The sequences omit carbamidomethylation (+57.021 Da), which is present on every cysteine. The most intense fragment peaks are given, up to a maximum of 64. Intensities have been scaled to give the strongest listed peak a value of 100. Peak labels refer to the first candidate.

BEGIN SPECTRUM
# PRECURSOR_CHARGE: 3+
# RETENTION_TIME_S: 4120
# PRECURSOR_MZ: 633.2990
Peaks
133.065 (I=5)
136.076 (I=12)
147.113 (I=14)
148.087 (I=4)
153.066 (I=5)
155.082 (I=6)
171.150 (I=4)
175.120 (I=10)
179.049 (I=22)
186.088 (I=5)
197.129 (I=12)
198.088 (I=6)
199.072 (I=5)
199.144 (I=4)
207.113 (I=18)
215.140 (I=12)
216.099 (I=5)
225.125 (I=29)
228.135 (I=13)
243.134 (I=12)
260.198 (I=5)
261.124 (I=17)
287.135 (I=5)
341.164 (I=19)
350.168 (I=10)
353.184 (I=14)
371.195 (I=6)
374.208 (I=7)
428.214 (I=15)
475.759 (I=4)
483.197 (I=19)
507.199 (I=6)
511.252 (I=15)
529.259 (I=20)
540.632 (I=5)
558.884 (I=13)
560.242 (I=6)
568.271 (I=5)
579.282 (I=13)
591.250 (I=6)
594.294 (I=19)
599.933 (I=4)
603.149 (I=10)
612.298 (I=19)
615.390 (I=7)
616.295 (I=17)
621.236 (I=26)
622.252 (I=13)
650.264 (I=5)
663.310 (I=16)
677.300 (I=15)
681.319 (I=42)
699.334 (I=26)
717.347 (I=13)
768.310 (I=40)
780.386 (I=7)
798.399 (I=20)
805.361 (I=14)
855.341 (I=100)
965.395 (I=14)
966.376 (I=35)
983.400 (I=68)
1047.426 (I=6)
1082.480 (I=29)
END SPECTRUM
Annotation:
179.05	y1
507.20	y4
621.24	y5
768.31	y6
855.34	y7
983.40	y8
1082.48	y9
243.13	b2
371.20	b3
428.21	b4
529.26	b5
717.35	b7
965.40	y8-H2O
966.38	y8-NH3
483.20	y8-H2O 2+
225.13	b2-H2O
353.18	b3-H2O
511.25	b5-H2O
612.30	b6-H2O
699.33	b7-H2O
798.40	b8-H2O
215.14	a2
171.15	int(VV-CO)
186.09	int(QG)
198.09	int(QS-H2O)
199.14	int(VV)
216.10	int(QS)
228.14	int(VQ)
287.14	int(TQG)
Call: (+42.01)-VTQGTTSVVQSFNRGDC
Conf.: high
Mods: acetylation on the N-terminus; Elemental formula: C77H124N24O30S; Theoretical neutral mass: 1896.8636 Da; Precursor error: +6.1 ppm; Explained intensity: 62%; Bond coverage: 12 of 16; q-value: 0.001; Residues whose order the peaks leave open: V1-T2, T6-S7, R14-D16

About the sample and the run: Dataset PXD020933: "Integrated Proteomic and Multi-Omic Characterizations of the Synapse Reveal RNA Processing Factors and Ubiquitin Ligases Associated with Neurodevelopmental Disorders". Organisms in this study: Homo sapiens and Mus musculus. Sample conditions: material: cortex; genotype: wild type; treatment: immunoprecipitation with anti-CUL3; time: adult; extract: immunoprecipitate. The protease here was trypsin. Precursors were fragmented using HCD; instrument: Q Exactive.